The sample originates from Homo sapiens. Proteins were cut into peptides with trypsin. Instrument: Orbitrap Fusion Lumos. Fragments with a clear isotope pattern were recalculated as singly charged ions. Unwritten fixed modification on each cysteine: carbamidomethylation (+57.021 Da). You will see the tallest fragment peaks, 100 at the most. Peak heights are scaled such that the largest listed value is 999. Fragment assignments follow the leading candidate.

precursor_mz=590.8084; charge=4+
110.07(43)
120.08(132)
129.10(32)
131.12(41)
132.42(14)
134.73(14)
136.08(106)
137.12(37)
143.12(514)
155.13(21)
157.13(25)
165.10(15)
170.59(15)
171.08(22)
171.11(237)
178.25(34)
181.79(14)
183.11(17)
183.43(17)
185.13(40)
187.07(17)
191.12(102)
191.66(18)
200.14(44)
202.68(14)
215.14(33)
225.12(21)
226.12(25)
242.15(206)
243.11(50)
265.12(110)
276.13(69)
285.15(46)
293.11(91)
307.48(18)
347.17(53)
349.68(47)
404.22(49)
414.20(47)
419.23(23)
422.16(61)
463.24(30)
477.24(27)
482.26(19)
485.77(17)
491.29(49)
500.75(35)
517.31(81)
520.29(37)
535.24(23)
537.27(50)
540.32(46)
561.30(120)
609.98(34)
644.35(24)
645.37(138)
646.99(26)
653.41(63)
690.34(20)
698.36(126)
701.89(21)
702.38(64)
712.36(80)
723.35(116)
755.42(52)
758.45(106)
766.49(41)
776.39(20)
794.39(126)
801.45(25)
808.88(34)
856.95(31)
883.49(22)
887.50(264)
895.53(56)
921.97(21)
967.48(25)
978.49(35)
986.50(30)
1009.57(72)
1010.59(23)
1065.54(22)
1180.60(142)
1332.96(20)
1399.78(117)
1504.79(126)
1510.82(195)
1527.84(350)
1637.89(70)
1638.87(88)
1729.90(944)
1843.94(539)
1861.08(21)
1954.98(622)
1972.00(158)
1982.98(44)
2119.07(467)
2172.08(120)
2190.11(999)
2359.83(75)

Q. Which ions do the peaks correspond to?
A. y1+ +R[Label:13C(6)15N(4)] 185.13; y3+ +AY 419.23; y5+ +AA 561.30; y6+ +H 698.36; y6++ 349.68; y8++ +NL 463.24; y12++ 702.38; y13+ +T 1504.79; y15+ +PQ 1729.90; y16+ +N 1843.94; y17+ +Q 1972.00; y17++ 986.50; y18+ +F 2119.07; y19+ +A 2190.11; b2+ +AV 171.11; b3+ +A 242.15; y15-NH3++ 856.95; y17-NH3+ 1954.98; y19-H2O+ 2172.08; a2+ 143.12; int PQ 226.12; int QN 243.11; int FQ 276.13; int AFQ 347.17; immonium H 110.07; immonium F 120.08; immonium Y 136.08

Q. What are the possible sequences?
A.
  AVAFQNPQTHVIENLHAAAYR[Label:13C(6)15N(4)]	0.99

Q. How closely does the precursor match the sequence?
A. The m/z should be 590.8088 in theory, so the error is -0.7 ppm.

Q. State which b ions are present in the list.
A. b2 and b3.

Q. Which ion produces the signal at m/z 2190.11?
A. The ion observed at m/z 2190.11 is y19+. It represents the last 19 residues (AFQNPQTHVIENLHAAAYR), charge 1+.

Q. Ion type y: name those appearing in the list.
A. y1, y3, y5, y6, y8, y12, y13, y15, y16, y17, y18 and y19.